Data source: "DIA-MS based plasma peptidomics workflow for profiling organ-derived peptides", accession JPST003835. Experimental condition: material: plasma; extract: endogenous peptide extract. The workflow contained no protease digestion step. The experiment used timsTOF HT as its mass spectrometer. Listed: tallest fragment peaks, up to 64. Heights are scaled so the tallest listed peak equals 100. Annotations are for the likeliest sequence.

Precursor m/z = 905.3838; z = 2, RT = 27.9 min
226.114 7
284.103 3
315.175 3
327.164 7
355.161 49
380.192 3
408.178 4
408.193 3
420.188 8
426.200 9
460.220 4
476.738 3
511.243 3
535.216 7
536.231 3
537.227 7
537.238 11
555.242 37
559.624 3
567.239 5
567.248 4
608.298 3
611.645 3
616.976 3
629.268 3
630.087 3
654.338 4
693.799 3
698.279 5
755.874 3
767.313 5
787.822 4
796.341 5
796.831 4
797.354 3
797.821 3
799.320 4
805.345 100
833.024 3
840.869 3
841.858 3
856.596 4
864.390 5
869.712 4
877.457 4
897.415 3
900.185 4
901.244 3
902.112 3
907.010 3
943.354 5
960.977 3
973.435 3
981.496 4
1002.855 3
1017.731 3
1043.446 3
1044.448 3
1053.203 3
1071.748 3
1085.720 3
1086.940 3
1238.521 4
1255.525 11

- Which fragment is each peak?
  805.345	y13^2
355.161	int. PQE
555.242	b5
1255.525	y10
426.200	b4
420.188	y3
535.216	y4
537.227	b5-H2O
567.239	int. PQEPD
698.279	y5
796.341	y13-H2O^2
767.313	b7
799.320	y6
796.831	y13-NH3^2
840.869	y14^2
1044.448	y8 13C
408.193	b4-H2O
1043.446	y8

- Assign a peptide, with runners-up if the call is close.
  EAPQEPDPFTYDYHT, probability 99%